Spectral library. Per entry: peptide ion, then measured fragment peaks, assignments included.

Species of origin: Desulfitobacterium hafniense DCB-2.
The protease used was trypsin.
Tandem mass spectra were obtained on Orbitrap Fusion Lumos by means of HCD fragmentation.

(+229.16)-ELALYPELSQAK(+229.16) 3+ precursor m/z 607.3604
1) (136.076, 32) = immonium Y
2) (155.082, 2)
3) (169.098, 2)
4) (199.109, 19) = int PE-CO
5) (201.124, 2) = int LS
6) (216.099, 4) = int SQ
7) (227.104, 39) = int PE
8) (230.171, 14) = tag ion
9) (261.125, 2) = int YP
10) (279.186, 4)
11) (331.220, 3) = a1
12) (340.189, 7) = int PEL
13) (359.215, 13) = b1
14) (376.278, 34) = y1
15) (390.168, 2) = int YPE
16) (409.210, 3)
17) (427.221, 2) = int PELS
18) (444.305, 4) = a2
19) (447.316, 51) = y2
20) (472.300, 20) = b2
21) (515.342, 6) = a3
22) (543.337, 72) = b3
23) (557.364, 2) = y3-H2O
24) (558.348, 11) = y3-NH3
25) (575.375, 20) = y3
26) (628.427, 8) = a4
27) (644.397, 3) = y4-H2O
28) (645.381, 4) = y4-NH3
29) (655.421, 2)
30) (656.422, 100) = b4
31) (662.407, 44) = y4
32) (775.492, 16) = y5
33) (791.491, 12) = a5
34) (818.484, 2)
35) (819.486, 64) = b5
36) (886.524, 2) = y6-H2O
37) (904.535, 5) = y6
38) (1001.588, 6) = y7
39) (1017.587, 3) = a7
40) (1045.582, 15) = b7
Est. probability: 99%

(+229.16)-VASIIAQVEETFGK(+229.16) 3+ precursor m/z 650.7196
1) (101.071, 6) = immonium Q
2) (120.081, 9) = immonium F
3) (178.254, 7)
4) (183.113, 6) = int SI-H2O
5) (200.104, 18) = int AQ
6) (201.124, 5) = int SI
7) (213.088, 4)
8) (221.129, 5)
9) (229.119, 7) = int VE
10) (230.171, 24) = tag ion
11) (241.083, 5) = int EE-H2O
12) (259.093, 5) = int EE
13) (301.245, 4) = a1
14) (324.120, 4)
15) (329.240, 8) = b1
16) (342.131, 4)
17) (357.243, 15)
18) (376.278, 14) = y1
19) (392.762, 11)
20) (400.278, 10) = b2
21) (433.299, 84) = y2
22) (469.300, 6) = b3-H2O
23) (487.310, 40) = b3
24) (572.400, 13) = a4
25) (580.368, 39) = y3
26) (582.383, 13) = b4-H2O
27) (600.394, 100) = b4
28) (681.416, 27) = y4
29) (685.484, 4) = a5
30) (713.479, 71) = b5
31) (784.516, 39) = b6
32) (792.448, 5) = y5-H2O
33) (801.542, 8)
34) (810.459, 14) = y5
35) (884.580, 5) = a7
36) (912.575, 30) = b7
37) (921.490, 5) = y6-H2O
38) (939.502, 18) = y6
39) (1011.643, 4) = b8
40) (1038.571, 5) = y7
Est. probability: 99%

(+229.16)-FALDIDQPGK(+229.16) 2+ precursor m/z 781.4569
1) (120.081, 4) = immonium F
2) (173.150, 7)
3) (176.160, 5)
4) (178.253, 21)
5) (186.153, 5)
6) (188.160, 5)
7) (201.124, 4)
8) (230.171, 100) = tag ion
9) (230.177, 4)
10) (300.156, 6) = int ALD
11) (349.245, 22) = a1
12) (372.225, 4)
13) (375.236, 3)
14) (376.277, 22) = y1
15) (377.240, 39) = b1
16) (420.282, 12) = a2
17) (433.299, 9) = y2
18) (448.278, 42) = b2
19) (530.352, 85) = y3
20) (533.367, 6) = a3
21) (561.362, 19) = b3
22) (640.400, 12) = y4-H2O
23) (641.384, 35) = y4-NH3
24) (658.411, 24) = y4
25) (676.389, 86) = b4
26) (772.449, 4) = precursor-H2O(2+)
27) (773.438, 14) = y5
28) (789.472, 13) = b5
29) (886.521, 18) = y6
30) (904.500, 71) = b6
31) (921.527, 13)
32) (1001.548, 11) = y7
33) (1004.564, 9) = a7
34) (1032.559, 23) = b7
35) (1114.633, 7) = y8
36) (1185.669, 11) = y9
37) (1332.736, 4)
38) (1403.776, 10)
39) (1404.774, 13)
40) (1406.783, 9)
Est. probability: 99%

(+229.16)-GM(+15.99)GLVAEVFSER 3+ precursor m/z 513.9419
1) (102.055, 7) = immonium E
2) (120.081, 17) = immonium F
3) (158.093, 7) = y1-NH3
4) (171.114, 6) = int GL
5) (173.093, 12) = int AE-CO
6) (175.120, 31) = y1
7) (201.088, 21) = int AE
8) (217.083, 8) = int SE
9) (217.618, 14)
10) (230.171, 8) = tag ion
11) (287.137, 6) = y2-NH3
12) (287.193, 11) = b1
13) (288.674, 16)
14) (300.157, 11) = int VAE
15) (374.169, 12) = y3-NH3
16) (391.196, 25) = y3
17) (427.253, 26) = b3-CH4SO
18) (434.230, 13) = b2
19) (463.256, 10) = a3
20) (491.251, 100) = b3
21) (493.250, 9)
22) (497.285, 6)
23) (521.238, 8) = y4-NH3
24) (538.265, 55) = y4
25) (540.337, 28) = b4-CH4SO
26) (576.341, 26) = a4
27) (604.336, 70) = b4
28) (611.411, 7)
29) (630.370, 7)
30) (637.334, 41) = y5
31) (639.406, 14) = b5-CH4SO
32) (703.405, 27) = b5
33) (710.444, 8) = b6-CH4SO
34) (748.366, 7) = y6-H2O
35) (766.377, 32) = y6
36) (774.442, 10) = b6
37) (837.414, 46) = y7
38) (839.487, 7) = b7-CH4SO
39) (903.485, 9) = b7
40) (936.483, 14) = y8
Est. probability: 99%

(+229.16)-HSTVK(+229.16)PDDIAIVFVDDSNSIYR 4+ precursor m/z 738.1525
1) (120.081, 28) = immonium F
2) (136.076, 4) = immonium Y
3) (175.120, 13) = y1
4) (178.252, 6)
5) (219.150, 11) = int VF-CO
6) (230.171, 15) = tag ion
7) (247.145, 4) = int VF
8) (321.157, 6) = y2-NH3
9) (328.115, 7) = int PDD
10) (338.184, 6) = y2
11) (367.231, 7) = b1
12) (432.231, 3)
13) (446.921, 13) = b8(3+)
14) (484.616, 4) = b9(3+)
15) (506.324, 29) = b5(2+)
16) (508.295, 5) = b10(3+)
17) (538.301, 4) = y4
18) (555.312, 4) = b3
19) (612.364, 17) = b7(2+)
20) (660.873, 4) = b8-H2O(2+)
21) (669.376, 4)
22) (669.878, 85) = b8(2+)
23) (706.434, 25)
24) (712.423, 4)
25) (725.924, 4)
26) (726.421, 33) = b9(2+)
27) (747.941, 12)
28) (761.439, 5)
29) (761.939, 100) = b10(2+)
30) (804.484, 7)
31) (818.481, 36) = b11(2+)
32) (854.403, 22) = y7
33) (868.016, 13) = b12(2+)
34) (933.495, 11)
35) (967.524, 6)
36) (969.431, 46) = y8
37) (1054.556, 6)
38) (1068.499, 24) = y9
39) (1215.568, 26) = y10
40) (1314.635, 7) = y11
Est. probability: 99%